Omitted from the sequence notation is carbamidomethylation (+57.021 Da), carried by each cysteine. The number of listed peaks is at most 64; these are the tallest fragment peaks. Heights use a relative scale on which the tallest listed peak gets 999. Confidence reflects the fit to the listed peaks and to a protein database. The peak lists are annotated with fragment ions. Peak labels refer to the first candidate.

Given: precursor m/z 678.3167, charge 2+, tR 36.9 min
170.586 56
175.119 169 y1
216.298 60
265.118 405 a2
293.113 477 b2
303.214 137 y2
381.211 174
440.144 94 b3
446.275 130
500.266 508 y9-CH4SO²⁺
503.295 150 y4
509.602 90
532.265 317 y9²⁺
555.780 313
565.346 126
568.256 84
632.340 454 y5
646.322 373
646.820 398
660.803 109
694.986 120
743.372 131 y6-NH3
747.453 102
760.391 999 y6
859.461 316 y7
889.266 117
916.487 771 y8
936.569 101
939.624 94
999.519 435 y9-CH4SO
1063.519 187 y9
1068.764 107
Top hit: YEM(ox)GVQEAEKR (secure)
Calculated mass: 1354.6187 Da; Error: +0.1 ppm; Cleavages seen: 8 of 10; From protein: peptidylprolyl isomerase (B9G79_00065, A0A1Z3N3N2); Position in protein: 64-74; Observed mass: 1354.619 Da; Order taken from the database: Y1-E2, A8-E9

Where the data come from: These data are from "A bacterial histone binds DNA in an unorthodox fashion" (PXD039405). Experimental condition: organism: Bdellovibrio bacteriovorus; material: cells; extract: whole cell extract; method: Q Exactive, HCD, 120 min gradient. Protein digestion was performed with trypsin. The spectra were recorded with HCD fragmentation.